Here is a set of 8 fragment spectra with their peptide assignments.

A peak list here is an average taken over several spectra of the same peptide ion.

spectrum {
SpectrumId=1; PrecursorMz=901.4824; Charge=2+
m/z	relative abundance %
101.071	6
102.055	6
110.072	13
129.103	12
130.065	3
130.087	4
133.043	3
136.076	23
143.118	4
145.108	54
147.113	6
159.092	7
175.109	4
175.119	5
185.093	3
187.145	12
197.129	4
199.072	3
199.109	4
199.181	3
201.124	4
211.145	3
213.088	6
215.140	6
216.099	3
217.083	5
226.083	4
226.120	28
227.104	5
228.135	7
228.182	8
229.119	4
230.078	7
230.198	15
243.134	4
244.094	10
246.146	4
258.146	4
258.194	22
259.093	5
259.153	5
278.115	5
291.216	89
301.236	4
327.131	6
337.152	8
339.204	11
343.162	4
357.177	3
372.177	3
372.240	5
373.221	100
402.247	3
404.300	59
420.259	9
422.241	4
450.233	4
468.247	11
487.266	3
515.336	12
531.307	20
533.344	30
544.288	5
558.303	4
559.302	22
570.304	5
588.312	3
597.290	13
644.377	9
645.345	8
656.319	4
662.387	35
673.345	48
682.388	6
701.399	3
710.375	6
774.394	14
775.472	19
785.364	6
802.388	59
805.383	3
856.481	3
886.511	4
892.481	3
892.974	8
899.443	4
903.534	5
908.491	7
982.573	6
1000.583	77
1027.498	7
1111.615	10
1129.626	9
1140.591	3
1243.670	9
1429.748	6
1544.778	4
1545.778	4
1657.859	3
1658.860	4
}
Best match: (+144.10)-IDWNEPQIEELK(+144.10)
Confidence in the match: 0.99
Close rivals: none close
Formula: C76[13C]6H128N18[15N]2O25
Bond coverage: 11 of 11
Order not fixed by the main ion series: none
Matched peaks: 373.221 b2; 291.216 y1; 1000.583 y7; 404.300 y2; 802.388 b5; 145.108 cleaved tag; 673.345 b4; 662.387 y4; 533.344 y3; 226.120 internal PQ; 559.302 b3; 258.194 b1; 531.307 a3; 775.472 y5; 230.198 a1; 774.394 a5; 597.290 internal PQIEE; 515.336 y3-18; 339.204 internal PQI; 468.247 internal EPQI; 1111.615 y8-18; 244.094 internal NE; 1129.626 y8; 1243.670 y9; 644.377 y4-18; 645.345 a4; 892.974 precursor-17^2; 1027.498 b7; 159.092 immonium W; 102.055 immonium E; 215.140 internal IE-28; 982.573 y7-18; 1429.748 y10; 785.364 b5-17; 710.375 internal PQIEEL; 101.071 immonium Q; 259.093 internal EE; 227.104 internal EP; 903.534 y6; 243.134 internal IE; 886.511 y6-17; 1545.778 y11+i; 899.443 b6; 1544.778 y11; 656.319 b4-17; 226.083 internal NE-18; 199.109 internal EP-28; 892.481 precursor-18^2; 372.177 internal IEE; 216.099 internal NE-28; 1140.591 b8

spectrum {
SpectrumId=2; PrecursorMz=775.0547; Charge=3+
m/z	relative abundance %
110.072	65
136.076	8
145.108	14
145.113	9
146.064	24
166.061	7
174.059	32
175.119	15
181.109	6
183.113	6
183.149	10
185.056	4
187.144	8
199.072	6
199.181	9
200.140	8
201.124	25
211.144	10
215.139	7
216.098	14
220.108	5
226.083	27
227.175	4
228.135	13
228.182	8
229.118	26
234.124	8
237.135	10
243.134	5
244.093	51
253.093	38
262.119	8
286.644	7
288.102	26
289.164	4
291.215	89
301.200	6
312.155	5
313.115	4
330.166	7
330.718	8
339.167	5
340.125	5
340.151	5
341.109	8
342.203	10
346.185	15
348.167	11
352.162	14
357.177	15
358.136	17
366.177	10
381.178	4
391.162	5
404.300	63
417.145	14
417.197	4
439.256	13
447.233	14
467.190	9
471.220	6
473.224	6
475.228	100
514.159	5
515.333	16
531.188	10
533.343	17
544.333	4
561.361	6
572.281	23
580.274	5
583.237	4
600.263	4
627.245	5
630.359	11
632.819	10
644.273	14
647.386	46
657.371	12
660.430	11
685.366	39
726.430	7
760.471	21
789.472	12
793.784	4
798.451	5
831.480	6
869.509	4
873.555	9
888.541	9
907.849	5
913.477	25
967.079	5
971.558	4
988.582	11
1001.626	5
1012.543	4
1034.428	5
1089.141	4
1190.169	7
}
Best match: (+144.10)-GSGEPLIDVHDLIS(+79.97)DM(+15.99)IK(+144.10)
Confidence in the match: 0.99
Close rivals: none close
Formula: C92[13C]6H164N23[15N]2O35PS
Bond coverage: 11 of 17
Order not fixed by the main ion series: G1-S2, H10-D11, L12-M16
Matched peaks: 475.228 b4; 291.215 y1; 110.072 immonium H; 404.300 y2; 685.366 b6; 913.477 b8; 572.281 b5; 346.185 b3; 352.162 internal DVH; 145.108 cleaved tag; 447.233 a4; 439.256 internal PLID; 657.371 a6; 342.203 internal LID; 632.819 b11^2; 366.177 internal HDL; 467.190 internal DVHD; 798.451 b7; 289.164 b2; 1012.543 b9

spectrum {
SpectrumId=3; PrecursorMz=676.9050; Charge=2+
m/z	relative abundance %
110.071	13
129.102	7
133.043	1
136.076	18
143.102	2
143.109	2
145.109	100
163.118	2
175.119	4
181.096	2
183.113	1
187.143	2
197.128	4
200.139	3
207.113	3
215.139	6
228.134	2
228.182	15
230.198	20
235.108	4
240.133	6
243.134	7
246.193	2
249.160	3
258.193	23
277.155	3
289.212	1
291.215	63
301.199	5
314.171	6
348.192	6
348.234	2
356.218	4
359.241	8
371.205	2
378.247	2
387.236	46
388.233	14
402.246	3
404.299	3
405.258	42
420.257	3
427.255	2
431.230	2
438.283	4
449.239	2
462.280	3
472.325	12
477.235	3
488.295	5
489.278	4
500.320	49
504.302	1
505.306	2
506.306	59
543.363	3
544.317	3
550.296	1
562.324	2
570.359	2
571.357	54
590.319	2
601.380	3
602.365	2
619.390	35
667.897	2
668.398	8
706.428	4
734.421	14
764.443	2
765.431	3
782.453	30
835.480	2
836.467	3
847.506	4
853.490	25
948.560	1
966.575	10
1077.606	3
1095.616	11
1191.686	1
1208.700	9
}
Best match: (+144.10)-IELAYLTNK(+144.10)
Confidence in the match: 0.99
Close rivals: none close
Formula: C57[13C]6H105N13[15N]2O17
Bond coverage: 8 of 8
Order not fixed by the main ion series: none
Matched peaks: 145.109 cleaved tag; 291.215 y1; 506.306 y3; 571.357 b4; 500.320 b3; 387.236 b2; 405.258 y2; 619.390 y4; 782.453 y5; 853.490 y6; 258.193 b1; 230.198 a1; 136.076 immonium Y; 388.233 y2-17; 734.421 b5; 472.325 a3; 1095.616 y8; 966.575 y7; 359.241 a2; 668.398 precursor-17^2; 243.134 internal EL; 314.171 internal ELA; 215.139 internal LT; 348.192 internal LAY; 488.295 y3-18; 235.108 internal AY; 706.428 a5; 197.128 internal LT-18; 489.278 y3-17; 847.506 b6; 765.431 y5-17; 477.235 internal ELAY; 601.380 y4-18; 543.363 a4; 207.113 internal AY-28; 249.160 internal YL-28; 836.467 y6-17; 1077.606 y8-18; 277.155 internal YL; 667.897 precursor-18^2; 764.443 y5-18; 449.239 internal AYLT; 602.365 y4-17; 187.143 internal LT-28; 835.480 y6-18; 948.560 b7

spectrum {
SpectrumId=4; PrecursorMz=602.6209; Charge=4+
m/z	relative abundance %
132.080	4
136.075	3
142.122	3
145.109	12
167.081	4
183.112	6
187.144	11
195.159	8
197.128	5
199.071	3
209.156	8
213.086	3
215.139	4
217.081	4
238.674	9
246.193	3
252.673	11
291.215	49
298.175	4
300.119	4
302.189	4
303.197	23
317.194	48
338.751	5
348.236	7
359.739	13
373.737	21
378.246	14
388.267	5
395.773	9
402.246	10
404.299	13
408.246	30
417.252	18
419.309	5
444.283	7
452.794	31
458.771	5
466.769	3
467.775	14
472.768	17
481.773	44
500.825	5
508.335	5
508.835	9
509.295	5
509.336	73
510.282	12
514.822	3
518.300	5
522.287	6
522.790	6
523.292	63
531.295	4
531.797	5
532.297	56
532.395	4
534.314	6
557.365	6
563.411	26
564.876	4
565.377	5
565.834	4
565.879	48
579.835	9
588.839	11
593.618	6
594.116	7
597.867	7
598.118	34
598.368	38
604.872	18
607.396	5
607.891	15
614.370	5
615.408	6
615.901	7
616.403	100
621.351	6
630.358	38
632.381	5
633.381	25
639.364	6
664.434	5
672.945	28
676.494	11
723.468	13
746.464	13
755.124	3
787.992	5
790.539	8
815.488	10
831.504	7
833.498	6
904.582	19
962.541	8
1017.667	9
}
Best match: (+144.10)-K(+144.10)SELSETLTILNNLK(+144.10)K(+144.10)
Confidence in the match: 0.99
Close rivals: none close
Formula: C96[13C]12H191N25[15N]4O31
Bond coverage: 15 of 15
Order not fixed by the main ion series: none
Matched peaks: 616.403 y8^2; 509.336 y6^2; 523.292 b7-18^2; 532.297 b7^2; 291.215 y1; 565.879 y7^2; 317.194 b3^2; 481.773 b6^2; 598.368 precursor-17^4; 630.358 b9-18^2; 598.118 precursor-18^4; 452.794 y5^2; 408.246 b5-18^2; 672.945 y9^2; 563.411 y2; 633.381 b3; 373.737 b4^2; 904.582 y5; 417.252 b5^2; 472.768 b6-18^2; 607.891 y8-17^2; 746.464 b4; 723.468 y10^2; 145.109 cleaved tag; 588.839 b8^2; 252.673 b2^2; 676.494 y3; 187.144 internal TL-28; 815.488 b5-18; 579.835 b8-18^2; 395.773 y4^2; 1017.667 y6; 962.541 b6; 790.539 y4; 209.156 b1^2; 831.504 y12^2; 444.283 y5-17^2; 557.365 y7-17^2; 833.498 b5; 639.364 b9^2; 614.370 internal NNLK(+144.10); 787.992 y11^2; 664.434 y9-17^2; 500.825 y6-17^2; 607.396 y8-18^2; 338.751 y3^2; 197.128 internal TL-18; 217.081 internal SE; 215.139 internal TL; 199.071 internal SE-18

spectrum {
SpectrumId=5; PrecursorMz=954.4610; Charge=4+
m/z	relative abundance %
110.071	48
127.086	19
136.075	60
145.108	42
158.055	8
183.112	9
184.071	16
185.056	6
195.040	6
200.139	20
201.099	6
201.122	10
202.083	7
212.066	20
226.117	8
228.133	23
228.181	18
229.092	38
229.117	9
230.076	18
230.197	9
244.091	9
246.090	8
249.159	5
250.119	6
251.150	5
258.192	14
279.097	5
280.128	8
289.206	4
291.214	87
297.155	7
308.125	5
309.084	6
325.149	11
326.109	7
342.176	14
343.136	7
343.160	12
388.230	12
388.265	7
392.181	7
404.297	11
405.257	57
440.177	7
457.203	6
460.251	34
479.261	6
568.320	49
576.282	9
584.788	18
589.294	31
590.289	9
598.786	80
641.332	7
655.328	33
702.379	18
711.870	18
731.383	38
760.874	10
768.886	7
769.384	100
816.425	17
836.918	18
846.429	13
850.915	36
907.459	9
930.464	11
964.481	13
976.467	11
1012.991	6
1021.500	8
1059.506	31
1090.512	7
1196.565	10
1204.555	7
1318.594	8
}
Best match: (+144.10)-ISDEINNEHILDYINNIDNINNNMNYYNK(+144.10)
Confidence in the match: 0.99
Close rivals: none close
Formula: C159[13C]6H252N44[15N]2O56S
Bond coverage: 23 of 28
Order not fixed by the main ion series: S2-D3, I17-I20, M24-N25
Matched peaks: 769.384 b12^2; 291.214 y1; 598.786 b9^2; 136.075 immonium Y; 405.257 y2; 568.320 y3; 110.071 immonium H; 145.108 cleaved tag; 731.383 y4; 229.092 internal NN; 850.915 b13^2; 460.251 b3; 655.328 b10^2; 589.294 b4; 1059.506 b8; 228.133 internal IN; 200.139 internal IN-28; 702.379 b5; 711.870 b11^2; 230.076 internal DN; 816.425 b6; 342.176 internal INN; 258.192 b1; 964.481 b15^2; 343.160 internal NID; 388.230 y2-17; 930.464 b7; 976.467 y6; 1196.565 b9; 760.874 b12-17^2; 201.122 internal LD-28; 907.459 b14^2; 244.091 internal NE; 230.197 a1; 590.289 b4+i; 229.117 internal LD; 1021.500 b16^2; 1318.594 y9; 246.090 internal NM; 1090.512 y7; 392.181 internal LDY; 202.083 internal DN-28; 1204.555 y8; 343.136 internal NNN; 1012.991 b16-17^2; 479.261 internal HILD; 201.099 internal NN-28; 457.203 internal NNID; 251.150 internal HI; 279.097 internal DY

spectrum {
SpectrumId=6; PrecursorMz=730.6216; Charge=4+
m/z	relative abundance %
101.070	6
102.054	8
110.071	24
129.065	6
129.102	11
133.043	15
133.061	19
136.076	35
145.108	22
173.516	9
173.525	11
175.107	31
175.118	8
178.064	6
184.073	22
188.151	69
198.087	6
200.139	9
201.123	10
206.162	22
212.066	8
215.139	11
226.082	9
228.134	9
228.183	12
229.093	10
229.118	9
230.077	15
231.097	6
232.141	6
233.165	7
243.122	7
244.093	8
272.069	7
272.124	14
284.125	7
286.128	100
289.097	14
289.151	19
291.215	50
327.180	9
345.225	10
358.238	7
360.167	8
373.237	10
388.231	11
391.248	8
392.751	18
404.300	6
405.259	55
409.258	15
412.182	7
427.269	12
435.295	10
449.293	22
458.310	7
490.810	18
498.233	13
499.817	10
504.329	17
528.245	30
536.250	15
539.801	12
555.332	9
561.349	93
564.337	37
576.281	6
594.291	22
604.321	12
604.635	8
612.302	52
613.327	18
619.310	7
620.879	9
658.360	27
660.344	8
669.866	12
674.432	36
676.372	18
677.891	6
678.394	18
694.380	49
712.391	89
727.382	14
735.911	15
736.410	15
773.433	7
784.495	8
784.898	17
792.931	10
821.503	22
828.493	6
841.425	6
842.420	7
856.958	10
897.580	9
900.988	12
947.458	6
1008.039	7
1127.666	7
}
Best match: (+144.10)-K(+144.10)LNAS(+79.97)LTELDDNQC(+57.02)QFLGVNK(+144.10)
Confidence in the match: 0.98
Close rivals: none close
Formula: C114[13C]9H204N32[15N]3O42PS
Bond coverage: 11 of 20
Order not fixed by the main ion series: K1-A4, S5-E8, N12-Q15
Matched peaks: 561.349 y4; 405.259 y2; 291.215 y1; 564.337 b8-98^2; 674.432 y5; 145.108 cleaved tag; 449.293 b6-98^2; 821.503 y6; 613.327 b8^2; 392.751 b5-98^2; 678.394 b10-98^2; 784.898 b11^2; 504.329 y3; 736.410 b11-98^2+i; 133.043 immonium C(cam); 735.911 b11-98^2; 727.382 b10^2; 604.321 b8-18^2; 539.801 b7-18^2; 669.866 b9^2; 388.231 y2-17; 856.958 b13-98^2; 792.931 b12-98^2; 499.817 b7-98^2; 620.879 b9-98^2; 897.580 b6-98; 102.054 immonium E; 784.495 b5-98; 1127.666 b8-98; 358.238 b4^2; 101.070 immonium Q

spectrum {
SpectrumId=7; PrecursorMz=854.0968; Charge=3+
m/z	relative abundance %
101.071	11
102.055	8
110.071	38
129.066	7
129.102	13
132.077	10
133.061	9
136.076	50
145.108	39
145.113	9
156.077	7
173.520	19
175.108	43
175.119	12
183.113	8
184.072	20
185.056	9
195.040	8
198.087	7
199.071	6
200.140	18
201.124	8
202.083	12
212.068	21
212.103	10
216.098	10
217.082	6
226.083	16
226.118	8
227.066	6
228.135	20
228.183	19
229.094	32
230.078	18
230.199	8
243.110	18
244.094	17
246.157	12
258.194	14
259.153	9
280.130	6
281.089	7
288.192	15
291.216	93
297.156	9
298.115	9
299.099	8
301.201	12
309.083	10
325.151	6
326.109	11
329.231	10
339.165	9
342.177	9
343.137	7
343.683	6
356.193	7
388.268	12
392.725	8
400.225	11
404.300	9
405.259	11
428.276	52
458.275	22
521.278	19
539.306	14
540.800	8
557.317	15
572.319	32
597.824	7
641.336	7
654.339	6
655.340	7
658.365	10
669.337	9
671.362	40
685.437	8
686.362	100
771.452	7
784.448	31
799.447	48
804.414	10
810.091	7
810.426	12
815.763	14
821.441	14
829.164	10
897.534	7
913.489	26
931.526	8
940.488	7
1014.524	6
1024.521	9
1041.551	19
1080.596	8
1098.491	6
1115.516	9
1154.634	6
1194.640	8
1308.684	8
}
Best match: (+144.10)-IAENNINQLNNS(+79.97)NLLNEHK(+144.10)
Confidence in the match: 0.99
Close rivals: none close
Formula: C99[13C]6H175N32[15N]2O38P
Bond coverage: 15 of 18
Order not fixed by the main ion series: N10-N13
Matched peaks: 686.362 b5; 291.216 y1; 428.276 y2; 799.447 b6; 671.362 y4; 145.108 cleaved tag; 110.071 immonium H; 229.094 internal NN; 572.319 b4; 784.448 y5; 913.489 b7; 458.275 b3; 228.135 internal NI; 1041.551 b8; 243.110 internal NQ; 200.140 internal NI-28; 244.094 internal EN; 226.083 internal EN-18; 557.317 y3; 821.441 precursor-98^3; 539.306 y3-18; 258.194 b1; 101.071 immonium Q; 329.231 b2; 658.365 a5; 216.098 internal EN-28; 669.337 b5-17; 342.177 internal NNI; 1024.521 b8-17; 102.055 immonium E; 540.800 y8-98^2; 392.725 y5^2; 1308.684 y10-98; 1080.596 y8-98; 1194.640 y9-98; 230.199 a1; 771.452 a6; 597.824 y9-98^2; 897.534 y6; 356.193 internal INQ; 1154.634 b9; 654.339 y4-17

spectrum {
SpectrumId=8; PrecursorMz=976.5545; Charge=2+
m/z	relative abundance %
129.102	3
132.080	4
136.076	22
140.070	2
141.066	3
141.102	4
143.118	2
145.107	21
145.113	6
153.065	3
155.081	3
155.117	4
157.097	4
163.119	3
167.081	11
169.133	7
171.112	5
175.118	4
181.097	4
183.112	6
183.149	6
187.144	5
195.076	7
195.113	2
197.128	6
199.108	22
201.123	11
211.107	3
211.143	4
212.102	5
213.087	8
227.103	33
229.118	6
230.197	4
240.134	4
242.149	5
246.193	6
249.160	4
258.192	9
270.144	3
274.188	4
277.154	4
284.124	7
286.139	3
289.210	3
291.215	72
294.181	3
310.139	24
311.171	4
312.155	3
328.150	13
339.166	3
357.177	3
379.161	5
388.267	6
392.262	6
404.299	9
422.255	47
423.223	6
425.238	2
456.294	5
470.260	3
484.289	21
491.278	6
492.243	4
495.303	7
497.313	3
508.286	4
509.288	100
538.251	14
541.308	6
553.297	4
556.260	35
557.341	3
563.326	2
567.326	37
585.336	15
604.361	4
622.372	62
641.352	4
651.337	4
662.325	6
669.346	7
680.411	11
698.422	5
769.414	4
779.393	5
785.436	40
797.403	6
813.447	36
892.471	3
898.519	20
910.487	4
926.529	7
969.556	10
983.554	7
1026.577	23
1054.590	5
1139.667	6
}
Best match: (+144.10)-LPETIDLGALYLSMK(+144.10)
Confidence in the match: 0.99
Close rivals: none close
Formula: C84[13C]6H150N18[15N]2O25S
Bond coverage: 13 of 14
Order not fixed by the main ion series: P2-E3
Matched peaks: 509.288 y3; 291.215 y1; 622.372 y4; 422.255 y2; 785.436 y5; 567.326 b4-18; 813.447 b6; 556.260 internal PETID; 227.103 internal PE; 310.139 internal PET-18; 1026.577 y8; 136.076 immonium Y; 199.108 internal PE-28; 484.289 b3; 145.107 cleaved tag; 898.519 y6; 585.336 b4; 328.150 internal PET; 680.411 b5-18; 201.123 internal LS; 969.556 y7; 258.192 b1; 926.529 b7; 983.554 b8; 669.346 internal PETIDL; 229.118 internal ID; 183.112 internal LS-18; 491.278 y3-18; 1139.667 y9; 1054.590 b9; 171.112 internal LG; 456.294 a3; 698.422 b5; 242.149 internal LGA; 249.160 internal LY-28; 604.361 y4-18; 277.154 internal LY; 230.197 a1; 274.188 y1-17; 557.341 a4; 357.177 internal DLGA; 286.139 internal DLG; 143.118 internal LG-28

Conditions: Derived from Plasmodium falciparum. The technique used to fragment the peptides was HCD.